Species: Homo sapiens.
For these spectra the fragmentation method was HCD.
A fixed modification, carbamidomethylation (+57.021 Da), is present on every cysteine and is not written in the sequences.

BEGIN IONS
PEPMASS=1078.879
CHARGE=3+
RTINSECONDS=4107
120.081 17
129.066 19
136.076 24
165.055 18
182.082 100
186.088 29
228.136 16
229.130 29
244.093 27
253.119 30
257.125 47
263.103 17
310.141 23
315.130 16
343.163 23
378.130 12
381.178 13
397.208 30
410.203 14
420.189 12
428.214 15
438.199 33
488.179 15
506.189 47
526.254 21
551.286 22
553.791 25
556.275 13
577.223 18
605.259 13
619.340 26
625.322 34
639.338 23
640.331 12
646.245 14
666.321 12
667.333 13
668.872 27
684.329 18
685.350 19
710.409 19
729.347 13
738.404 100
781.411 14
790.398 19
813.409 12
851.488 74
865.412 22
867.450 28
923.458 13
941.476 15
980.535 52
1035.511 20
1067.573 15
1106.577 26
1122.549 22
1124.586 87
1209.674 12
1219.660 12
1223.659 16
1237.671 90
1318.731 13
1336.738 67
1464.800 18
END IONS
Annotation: {"182.08": "y1 +Y", "253.12": "y2 +A", "310.14": "y3 +G", "381.18": "y4 +A", "438.20": "y5 +G", "551.29": "y6 +L", "865.41": "y9 +GQE", "1035.51": "y11 +GI", "1122.55": "y12 +S", "639.34": "b6", "738.40": "b7 +V", "851.49": "b8 +I", "980.54": "b9 +E", "1067.57": "b10 +S", "1124.59": "b11 +G", "1237.67": "b12 +L", "1336.74": "b13 +V", "1464.80": "b14 +Q", "1106.58": "b11-H2O", "1219.66": "b12-H2O", "1318.73": "b13-H2O", "710.41": "a7", "1209.67": "a12", "129.07": "internal GA", "186.09": "internal GQ", "228.14": "internal VQ", "244.09": "internal QD", "257.13": "internal GAGA", "263.10": "internal DF", "315.13": "internal GQE", "343.16": "internal VQD", "378.13": "internal DFD", "397.21": "internal PLAD", "428.21": "internal IGQE", "506.19": "internal QDFD", "526.25": "internal PLADE", "625.32": "internal PLADEV", "120.08": "immonium F", "136.08": "immonium Y"}
Possible identities:
1. LPLADEVIESGLVQDFDASLSGIGQELGAGAY (prob. 0.99)
Modified residues: none | Formula: C143H224N34O51 | Theoretical neutral mass: 3233.5980 Da | Intensity explained: 75% | Cleavages seen: 18 of 31 | Protein match: Alpha-globin transcription factor CP2 (TFCP2, Q12800) | Measured neutral mass: 3233.615 Da | Order not shown by the fragments: L1-E6, D15-L20, G22-I23, G24-E26